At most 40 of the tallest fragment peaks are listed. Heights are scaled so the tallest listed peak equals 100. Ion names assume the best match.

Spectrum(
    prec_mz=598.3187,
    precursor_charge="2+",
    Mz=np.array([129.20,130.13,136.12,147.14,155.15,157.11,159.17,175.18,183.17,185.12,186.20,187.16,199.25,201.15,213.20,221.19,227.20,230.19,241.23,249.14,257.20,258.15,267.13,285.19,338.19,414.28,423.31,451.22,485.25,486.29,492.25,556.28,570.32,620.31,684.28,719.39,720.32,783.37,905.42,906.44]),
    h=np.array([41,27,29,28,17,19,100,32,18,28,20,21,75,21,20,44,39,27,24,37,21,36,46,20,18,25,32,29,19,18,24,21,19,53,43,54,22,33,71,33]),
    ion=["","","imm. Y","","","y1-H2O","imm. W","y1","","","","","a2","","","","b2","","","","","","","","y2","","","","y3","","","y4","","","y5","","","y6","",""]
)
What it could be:
- ILWVQAM[+15.9949]YR (0.99)
Formula: C56H86N14O13S | Monoisotopic mass: 1194.6220 Da | Order not fixed by the main ion series: none

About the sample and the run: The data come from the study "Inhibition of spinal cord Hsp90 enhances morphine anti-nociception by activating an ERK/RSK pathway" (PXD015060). The analysed material came from Mus musculus. Recorded for this sample: material: spinal cord lysate; extract: SDS-PAGE gel slice, in-gel trypsin digest. Which instrument? Orbitrap Fusion Lumos. Fragment masses are of low resolution, good to about 0.5 m/z.